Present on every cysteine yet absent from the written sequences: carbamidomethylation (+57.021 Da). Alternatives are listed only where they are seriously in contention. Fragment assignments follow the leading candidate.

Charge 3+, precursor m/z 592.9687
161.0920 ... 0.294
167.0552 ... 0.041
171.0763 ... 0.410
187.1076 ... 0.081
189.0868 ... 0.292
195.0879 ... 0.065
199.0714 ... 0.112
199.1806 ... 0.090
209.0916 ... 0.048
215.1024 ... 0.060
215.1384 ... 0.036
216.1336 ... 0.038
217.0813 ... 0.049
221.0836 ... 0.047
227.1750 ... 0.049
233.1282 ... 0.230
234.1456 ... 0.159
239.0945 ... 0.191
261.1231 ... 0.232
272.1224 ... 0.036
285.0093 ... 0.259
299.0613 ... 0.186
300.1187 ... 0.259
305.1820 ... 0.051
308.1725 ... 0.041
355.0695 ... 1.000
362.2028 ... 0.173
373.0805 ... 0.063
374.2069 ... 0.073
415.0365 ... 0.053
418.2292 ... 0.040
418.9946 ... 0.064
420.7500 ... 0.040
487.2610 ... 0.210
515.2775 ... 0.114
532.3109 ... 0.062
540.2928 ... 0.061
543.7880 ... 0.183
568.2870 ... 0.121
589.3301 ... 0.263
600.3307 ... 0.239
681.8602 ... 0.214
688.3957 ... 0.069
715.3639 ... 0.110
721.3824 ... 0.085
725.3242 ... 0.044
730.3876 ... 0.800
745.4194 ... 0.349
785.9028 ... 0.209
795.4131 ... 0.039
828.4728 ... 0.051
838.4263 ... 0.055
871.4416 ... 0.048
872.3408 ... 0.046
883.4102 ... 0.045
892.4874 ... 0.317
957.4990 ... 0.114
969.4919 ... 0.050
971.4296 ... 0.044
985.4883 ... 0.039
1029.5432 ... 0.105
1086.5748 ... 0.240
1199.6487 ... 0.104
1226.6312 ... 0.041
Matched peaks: 234.1456 (y2 +SK), 305.1820 (y3 +A), 362.2028 (y4 +G), 532.3109 (y6 +GI), 589.3301 (y7 +G), 688.3957 (y8 +V), 745.4194 (y9 +G), 892.4874 (y10 +F), 1029.5432 (y11 +H), 515.2775 (y11 2+), 1086.5748 (y12 +G), 543.7880 (y12 2+), 1199.6487 (y13 +L), 600.3307 (y13 2+), 681.8602 (y14 2+ +Y), 730.3876 (y15 2+ +P), 487.2610 (y15 3+), 838.4263 (y17 2+ +SE), 189.0868 (b2 +TS), 216.1336 (y2-H2O), 721.3824 (y15-H2O 2+), 785.9028 (y16-H2O 2+), 171.0763 (b2-H2O), 300.1187 (b3-H2O), 161.0920 (a2), 195.0879 (internal GH), 199.0714 (internal SE-H2O), 217.0813 (internal SE), 233.1282 (internal PY-CO), 261.1231 (internal PY), 308.1725 (internal LGH), 374.2069 (internal PYL), 568.2870 (internal PYLGH)
Possible peptides:
1. TSEPYLGHFGVGGIGASK (prob. 99%)
Elemental formula: C80H121N21O25
Calculated mass: 1775.8842 Da
Precursor error: +0.0 ppm
Cleavages seen: 15 of 17
Source protein: Sulfide-quinone reductase (sqr, O67931)
Location: 186-203
Measured neutral mass: 1775.884 Da
Cleavage: one end was not made by the enzyme

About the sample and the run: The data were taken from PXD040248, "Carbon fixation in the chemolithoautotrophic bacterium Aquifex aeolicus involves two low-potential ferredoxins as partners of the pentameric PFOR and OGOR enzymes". The sample comes from Aquifex aeolicus. Conditions of this sample: strain: VF5; material: cells; medium: SME mineral medium with thiosulfate under H2/CO2; time: late exponential phase; extract: total protein extract (5% SDS), S-Trap digestion. The sample was digested using trypsin. Instrument used: Q Exactive. Fragmentation used: HCD.